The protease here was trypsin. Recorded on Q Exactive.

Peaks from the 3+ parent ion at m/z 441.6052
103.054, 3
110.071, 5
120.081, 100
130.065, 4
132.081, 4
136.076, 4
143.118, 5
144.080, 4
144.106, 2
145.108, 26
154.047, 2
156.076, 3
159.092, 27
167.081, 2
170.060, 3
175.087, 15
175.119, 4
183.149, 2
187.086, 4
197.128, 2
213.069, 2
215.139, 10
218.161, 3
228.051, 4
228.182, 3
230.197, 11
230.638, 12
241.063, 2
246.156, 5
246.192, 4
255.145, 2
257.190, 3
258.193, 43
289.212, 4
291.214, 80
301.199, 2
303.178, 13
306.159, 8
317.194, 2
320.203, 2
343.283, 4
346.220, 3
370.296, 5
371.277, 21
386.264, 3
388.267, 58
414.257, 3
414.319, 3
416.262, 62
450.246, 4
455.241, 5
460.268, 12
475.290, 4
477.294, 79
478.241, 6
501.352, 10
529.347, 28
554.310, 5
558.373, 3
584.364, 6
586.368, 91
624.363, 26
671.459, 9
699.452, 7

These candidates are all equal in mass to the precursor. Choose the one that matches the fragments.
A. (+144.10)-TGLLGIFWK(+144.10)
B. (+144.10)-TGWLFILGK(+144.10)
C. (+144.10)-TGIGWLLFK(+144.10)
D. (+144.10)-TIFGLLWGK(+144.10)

Option: A; peptide: (+144.10)-TGLLGIFWK(+144.10). The counts of b and y ions that match are 9 for A, 3 for B, 4 for C and 2 for D.

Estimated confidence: 0.99
Labelled peaks:
imm. F 120.081
whole tag 145.108
imm. W 159.092
a1+ 218.161
y2-NH3++ 230.638
b1+ 246.156
y1+ 291.214
b2+ 303.178
a3+ 388.267
b3+ 416.262
y2-NH3+ 460.268
y2+ 477.294
a4+ 501.352
b4+ 529.347
a5+ 558.373
b5+ 586.368
y3+ 624.363
a6+ 671.459
b6+ 699.452